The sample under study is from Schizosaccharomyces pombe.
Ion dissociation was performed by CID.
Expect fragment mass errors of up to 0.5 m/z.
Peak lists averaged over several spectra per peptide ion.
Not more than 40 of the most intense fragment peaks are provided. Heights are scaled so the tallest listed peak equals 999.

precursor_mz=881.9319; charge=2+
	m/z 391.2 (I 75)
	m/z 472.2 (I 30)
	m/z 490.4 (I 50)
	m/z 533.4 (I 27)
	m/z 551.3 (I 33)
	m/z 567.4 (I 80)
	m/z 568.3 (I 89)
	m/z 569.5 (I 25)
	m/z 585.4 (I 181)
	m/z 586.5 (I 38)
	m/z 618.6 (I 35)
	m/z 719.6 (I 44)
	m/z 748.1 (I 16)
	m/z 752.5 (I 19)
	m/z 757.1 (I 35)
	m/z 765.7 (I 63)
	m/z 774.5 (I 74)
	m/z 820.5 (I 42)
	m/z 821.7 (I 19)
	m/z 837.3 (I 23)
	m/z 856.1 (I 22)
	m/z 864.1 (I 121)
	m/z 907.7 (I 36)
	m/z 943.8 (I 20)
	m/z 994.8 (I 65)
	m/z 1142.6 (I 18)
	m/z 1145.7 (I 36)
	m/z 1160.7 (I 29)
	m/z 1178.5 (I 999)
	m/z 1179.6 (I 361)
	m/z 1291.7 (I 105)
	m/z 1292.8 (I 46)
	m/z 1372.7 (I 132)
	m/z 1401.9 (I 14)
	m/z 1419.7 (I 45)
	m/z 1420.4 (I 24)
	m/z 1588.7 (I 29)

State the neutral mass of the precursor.
Using (m/z − 1.00728) × 2, the mass is 1761.849 Da.

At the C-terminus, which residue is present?
Arginine, R.

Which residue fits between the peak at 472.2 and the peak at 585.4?
A residue mass of 113.1, that of leucine or isoleucine (L/I), matches the observed gap of 113.2.

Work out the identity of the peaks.
y3 +SER 391.2, y4 +V 490.4, y5 +Q 618.6, y6 +T 719.6, y7 +T 820.5, y8 +S 907.7, y9 +S 994.8, y11 +PS 1178.5, y12 +L 1291.7, y13 +Q 1419.7, y14(2+) +Q 774.5, b4 472.2, b5 +L 585.4, b11 1145.7, b13 +QV 1372.7, b15 +SE 1588.7, y11-18 1160.7, y13-18 1401.9, y14-18(2+) 765.7, b5-18 567.4, b5-17 568.3, b7-17 752.5, b5 iso1 586.5, y11 iso1 1179.6, y12 iso1 1292.8

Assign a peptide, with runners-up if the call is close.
{"SQQQLPSSSTTQVSER": "secure, 99%"}